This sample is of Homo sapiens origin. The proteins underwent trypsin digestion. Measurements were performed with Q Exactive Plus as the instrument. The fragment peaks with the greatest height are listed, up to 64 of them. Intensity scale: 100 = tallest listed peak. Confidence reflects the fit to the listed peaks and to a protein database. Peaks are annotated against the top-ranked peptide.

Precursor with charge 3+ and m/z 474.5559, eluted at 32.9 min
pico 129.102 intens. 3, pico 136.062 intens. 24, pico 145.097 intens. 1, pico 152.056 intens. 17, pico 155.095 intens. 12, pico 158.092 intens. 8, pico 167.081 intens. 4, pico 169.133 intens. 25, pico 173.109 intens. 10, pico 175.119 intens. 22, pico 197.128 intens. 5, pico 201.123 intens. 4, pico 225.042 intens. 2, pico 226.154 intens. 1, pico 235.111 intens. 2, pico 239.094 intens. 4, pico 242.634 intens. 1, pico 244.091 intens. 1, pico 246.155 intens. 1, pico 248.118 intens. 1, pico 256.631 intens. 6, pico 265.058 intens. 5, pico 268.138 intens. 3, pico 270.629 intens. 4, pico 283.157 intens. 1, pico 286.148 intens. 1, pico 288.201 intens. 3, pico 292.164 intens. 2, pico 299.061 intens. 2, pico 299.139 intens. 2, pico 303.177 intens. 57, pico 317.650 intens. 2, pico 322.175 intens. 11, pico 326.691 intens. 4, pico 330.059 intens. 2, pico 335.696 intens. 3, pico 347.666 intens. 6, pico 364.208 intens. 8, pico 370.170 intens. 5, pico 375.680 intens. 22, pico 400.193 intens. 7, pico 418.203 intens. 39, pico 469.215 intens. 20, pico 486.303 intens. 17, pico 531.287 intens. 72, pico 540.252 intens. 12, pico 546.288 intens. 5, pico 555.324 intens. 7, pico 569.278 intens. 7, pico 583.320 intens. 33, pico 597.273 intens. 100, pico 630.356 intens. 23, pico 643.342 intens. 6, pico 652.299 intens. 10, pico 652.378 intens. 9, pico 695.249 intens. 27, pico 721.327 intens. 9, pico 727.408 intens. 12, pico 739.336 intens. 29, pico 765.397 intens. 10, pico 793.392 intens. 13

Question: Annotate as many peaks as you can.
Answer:
175.12 → y1 +R
246.16 → y2 +A
303.18 → y3 +G
418.20 → y4 +D
531.29 → y5 +L
630.36 → y6 +V
727.41 → y7 +P
364.21 → y7++
400.19 → b3 +RQD
695.25 → b6 +S(ph)AG
158.09 → y1-NH3
286.15 → y3-NH3
268.14 → b2-NH3
469.22 → b4-H3PO4
235.11 → b4-H3PO4++
540.25 → b5-H3PO4
270.63 → b5-H3PO4++
597.27 → b6-H3PO4
299.14 → b6-H3PO4++
347.67 → b7-H3PO4++
793.39 → b8-H3PO4
169.13 → internal PV-CO
197.13 → internal PV
244.09 → internal QD

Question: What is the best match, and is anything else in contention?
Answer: RQDS(ph)AGPVLDGAR (very high)

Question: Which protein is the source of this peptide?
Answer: Cingulin-like protein 1 (CGNL1, Q0VF96), residues 280 to 292.

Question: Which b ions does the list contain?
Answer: b3 and b6.

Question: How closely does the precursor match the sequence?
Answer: We calculate m/z 474.5559, so the error is -0.1 ppm.